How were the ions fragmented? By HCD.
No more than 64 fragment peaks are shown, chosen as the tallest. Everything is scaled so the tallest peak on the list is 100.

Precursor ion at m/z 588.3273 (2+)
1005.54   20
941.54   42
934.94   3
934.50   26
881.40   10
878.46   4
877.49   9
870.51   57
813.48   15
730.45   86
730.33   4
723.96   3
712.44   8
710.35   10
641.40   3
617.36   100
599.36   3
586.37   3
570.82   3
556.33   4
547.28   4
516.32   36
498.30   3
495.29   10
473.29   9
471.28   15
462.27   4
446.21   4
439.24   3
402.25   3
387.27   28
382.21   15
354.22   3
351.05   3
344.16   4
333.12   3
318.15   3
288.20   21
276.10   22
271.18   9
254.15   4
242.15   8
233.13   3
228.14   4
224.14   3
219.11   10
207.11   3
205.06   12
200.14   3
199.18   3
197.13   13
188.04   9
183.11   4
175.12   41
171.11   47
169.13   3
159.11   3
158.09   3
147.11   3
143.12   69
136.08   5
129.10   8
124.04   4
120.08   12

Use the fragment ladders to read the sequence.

The precursor has m/z 588.3273 and charge 2+, which gives a neutral mass of 1174.640 Da.

Here is the y series, read from the C-terminus and starting from water plus a proton (19.018):
y1 175.12: +156.10 = R
y2 288.20: +113.08 = L/I
y3 387.27: +99.07 = V
y4 516.32: +129.05 = E
y5 617.36: +101.04 = T
y6 730.45: +113.09 = L/I
y7 877.49: +147.04 = M(+15.99)
y8 934.50: +57.01 = G
y9 1005.54: +71.04 = A
From the last y ion to the intact peptide (MH+): 170.11 = a gap consistent with A + V, or G + L/I

Stepping through the b ions from the N-terminus, beginning from a proton (1.007):
b2 171.11: +170.10 = a gap consistent with A + V, or G + L/I
b3 242.15: +71.04 = A
b5 446.21: +204.06 = a gap consistent with G + M(+15.99)

So far the sequence reads [170.10 Da]AGM[+15.9949]LTEVLR, with masses in place of the unread parts. Read L as L or I.

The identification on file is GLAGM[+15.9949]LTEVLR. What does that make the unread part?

Gap 170.10 -> GL (170.106)
The whole peptide comes to 1174.638 Da, against 1174.640 measured.

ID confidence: 99%
Fragment ions:
* 143.12 = a2
* 158.09 = y1-NH3
* 171.11 = b2
* 175.12 = y1
* 205.06 = int(GM[+15.9949])
* 224.14 = b3-H2O
* 242.15 = b3
* 271.18 = y2-NH3
* 276.10 = int(AGM[+15.9949])
* 288.20 = y2
* 318.15 = int(GM[+15.9949]L)
* 382.21 = b5-CH4SO
* 387.27 = y3
* 439.24 = y7++
* 446.21 = b5
* 495.29 = b6-CH4SO
* 498.30 = y4-H2O
* 516.32 = y4
* 556.33 = precursor-CH4SO++
* 599.36 = y5-H2O
* 617.36 = y5
* 712.44 = y6-H2O
* 730.45 = y6
* 813.48 = y7-CH4SO
* 870.51 = y8-CH4SO
* 877.49 = y7
* 934.50 = y8
* 941.54 = y9-CH4SO
* 1005.54 = y9